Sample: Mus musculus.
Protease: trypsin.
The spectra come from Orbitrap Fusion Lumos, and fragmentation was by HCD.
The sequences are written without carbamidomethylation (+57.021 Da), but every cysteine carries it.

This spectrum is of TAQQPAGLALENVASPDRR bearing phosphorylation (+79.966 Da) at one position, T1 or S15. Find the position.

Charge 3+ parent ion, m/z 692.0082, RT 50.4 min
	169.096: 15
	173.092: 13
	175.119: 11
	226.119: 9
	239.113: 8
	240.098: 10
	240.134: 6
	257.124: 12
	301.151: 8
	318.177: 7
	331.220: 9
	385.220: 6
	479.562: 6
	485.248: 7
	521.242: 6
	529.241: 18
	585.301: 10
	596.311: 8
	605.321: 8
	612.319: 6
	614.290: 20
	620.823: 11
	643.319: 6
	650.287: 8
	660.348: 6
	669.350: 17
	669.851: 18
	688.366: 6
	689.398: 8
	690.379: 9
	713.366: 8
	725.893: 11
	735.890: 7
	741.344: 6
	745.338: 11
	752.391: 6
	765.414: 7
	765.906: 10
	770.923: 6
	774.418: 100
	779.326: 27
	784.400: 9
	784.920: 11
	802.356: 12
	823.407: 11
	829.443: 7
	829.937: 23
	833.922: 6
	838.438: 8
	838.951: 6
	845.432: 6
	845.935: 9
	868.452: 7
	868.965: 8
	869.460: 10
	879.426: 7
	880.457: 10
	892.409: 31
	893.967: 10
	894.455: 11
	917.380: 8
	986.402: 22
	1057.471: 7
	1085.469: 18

Ion(s) b2 at 173.092, b3 at 301.151 and y15++ at 823.407: match for S15, no match for T1. The modification resides on S15; written in full, TAQQPAGLALENVAS(+79.97)PDRR.

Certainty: 99%
Labelled peaks: 173.092 [b2], 175.119 [y1], 226.119 [int(PAG)], 301.151 [b3], 331.220 [y2], 605.321 [y11-H3PO4++], 612.319 [y5-H3PO4], 725.893 [y14-H3PO4++], 774.418 [y15-H3PO4++], 823.407 [y15++], 838.438 [b9]